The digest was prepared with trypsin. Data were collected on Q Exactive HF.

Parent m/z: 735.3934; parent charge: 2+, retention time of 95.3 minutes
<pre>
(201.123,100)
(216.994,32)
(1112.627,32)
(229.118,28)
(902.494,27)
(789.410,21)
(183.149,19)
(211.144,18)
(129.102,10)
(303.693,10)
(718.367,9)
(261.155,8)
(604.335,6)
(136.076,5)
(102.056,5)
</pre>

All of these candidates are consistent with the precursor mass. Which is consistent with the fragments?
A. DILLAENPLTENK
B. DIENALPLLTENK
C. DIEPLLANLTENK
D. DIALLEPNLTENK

C - DIEPLLANLTENK.

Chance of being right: 99%
Peaks accounted for: 102.056 is E immonium | 129.102 is y1-18 | 183.149 is internal-PL-28 | 201.123 is a2 | 211.144 is internal-PL | 229.118 is b2 | 261.155 is y2 | 604.335 is y5 | 718.367 is y6 | 789.410 is y7 | 902.494 is y8 | 1112.627 is y10